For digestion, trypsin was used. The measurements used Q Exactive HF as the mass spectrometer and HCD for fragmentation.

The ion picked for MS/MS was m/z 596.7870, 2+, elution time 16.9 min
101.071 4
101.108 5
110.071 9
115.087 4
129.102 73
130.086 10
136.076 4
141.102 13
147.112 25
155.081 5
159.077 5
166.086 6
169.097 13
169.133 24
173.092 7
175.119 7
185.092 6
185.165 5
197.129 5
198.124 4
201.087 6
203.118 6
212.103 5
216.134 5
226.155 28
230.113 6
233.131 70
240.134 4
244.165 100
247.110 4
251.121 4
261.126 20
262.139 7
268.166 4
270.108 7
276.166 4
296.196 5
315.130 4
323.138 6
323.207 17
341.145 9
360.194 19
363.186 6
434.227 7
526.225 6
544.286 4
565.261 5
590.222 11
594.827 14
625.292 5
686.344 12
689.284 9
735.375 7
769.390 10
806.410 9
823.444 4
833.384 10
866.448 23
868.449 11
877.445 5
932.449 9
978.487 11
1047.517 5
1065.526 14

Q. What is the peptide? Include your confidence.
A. M[Oxidation]IVM[Oxidation]GAQADPK
Assignment confidence: confident
Competing matches: none in contention

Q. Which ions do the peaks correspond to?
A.
m/z 101.07: Q immonium
m/z 101.11: K immonium
m/z 129.10: y1-H2O
m/z 130.09: y1-NH3
m/z 147.11: y1
m/z 197.13: b2-CH4SO
m/z 226.16: y2-H2O
m/z 233.13: a2
m/z 244.17: y2
m/z 261.13: b2
m/z 296.20: b3-CH4SO
m/z 315.13: int(QAD)
m/z 360.19: b3
m/z 686.34: y7
m/z 833.38: y8
m/z 868.45: y9-CH4SO
m/z 932.45: y9

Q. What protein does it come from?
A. Peridinin-chlorophyll a-binding protein (PCP, A0A2U8YM09), residues 100 to 110 (other genes whose proteins hold it: 1).

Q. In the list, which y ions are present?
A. y1, y2, y7, y8 and y9.

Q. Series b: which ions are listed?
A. b2 and b3.

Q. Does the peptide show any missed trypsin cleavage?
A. The peptide contains none.